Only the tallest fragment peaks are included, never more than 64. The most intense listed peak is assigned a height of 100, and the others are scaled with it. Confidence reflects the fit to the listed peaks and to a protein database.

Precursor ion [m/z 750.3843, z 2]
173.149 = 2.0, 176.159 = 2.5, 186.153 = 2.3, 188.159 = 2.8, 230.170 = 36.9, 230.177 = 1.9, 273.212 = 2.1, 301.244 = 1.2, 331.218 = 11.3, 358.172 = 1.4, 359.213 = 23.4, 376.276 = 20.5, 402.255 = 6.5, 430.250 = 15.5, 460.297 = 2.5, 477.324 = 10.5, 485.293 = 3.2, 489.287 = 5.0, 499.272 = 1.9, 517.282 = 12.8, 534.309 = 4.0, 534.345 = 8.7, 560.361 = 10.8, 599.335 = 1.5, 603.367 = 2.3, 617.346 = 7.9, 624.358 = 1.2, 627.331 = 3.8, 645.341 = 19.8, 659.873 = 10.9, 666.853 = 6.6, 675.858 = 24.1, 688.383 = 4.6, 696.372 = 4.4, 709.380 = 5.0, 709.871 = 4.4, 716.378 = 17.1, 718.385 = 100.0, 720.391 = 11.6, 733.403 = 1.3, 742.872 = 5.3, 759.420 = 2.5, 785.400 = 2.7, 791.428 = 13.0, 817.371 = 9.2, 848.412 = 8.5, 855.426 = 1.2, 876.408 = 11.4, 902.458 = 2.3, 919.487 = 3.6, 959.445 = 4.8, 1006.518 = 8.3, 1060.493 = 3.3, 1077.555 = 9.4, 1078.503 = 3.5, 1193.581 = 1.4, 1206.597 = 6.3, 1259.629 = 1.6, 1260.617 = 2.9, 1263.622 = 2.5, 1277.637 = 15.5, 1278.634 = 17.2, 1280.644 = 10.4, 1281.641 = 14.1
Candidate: [TMT6plex]-EASQAC[Carbamidomethyl]M[Oxidation]TK[TMT6plex]
Assignment confidence: 0.99
Close rivals: n/a
Modified residues: a TMT 6/10/11-plex tag on the N-terminus, carbamidomethylation on C6, oxidation on M7 and a TMT 6/10/11-plex tag on K9
Elemental formula: C55[13C]8H108N14[15N]2O21S2
Theoretical neutral mass: 1498.7525 Da
Neutral mass: 1498.754 Da
Annotation:
* 230.170 = tag ion
* 331.218 = a1+
* 358.172 = ASQA internal
* 359.213 = b1+
* 376.276 = y1+
* 402.255 = a2+
* 430.250 = b2+
* 460.297 = y2-NH3+
* 477.324 = y2+
* 489.287 = a3+
* 499.272 = b3-H2O+
* 517.282 = b3+
* 560.361 = y3-CH4SO+
* 617.346 = a4+
* 624.358 = y3+
* 627.331 = b4-H2O+
* 645.341 = b4+
* 688.383 = a5+
* 716.378 = b5+
* 718.385 = parent-CH4SO++
* 720.391 = y4-CH4SO+
* 791.428 = y5-CH4SO+
* 848.412 = a6+
* 855.426 = y5+
* 876.408 = b6+
* 919.487 = y6-CH4SO+
* 959.445 = b7-CH4SO+
* 1006.518 = y7-CH4SO+
* 1060.493 = b8-CH4SO+
* 1077.555 = y8-CH4SO+

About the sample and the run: Sampled organism(s): Rattus norvegicus. Enzymatic digestion was performed using trypsin. MS/MS on Orbitrap Fusion, fragmentation by HCD.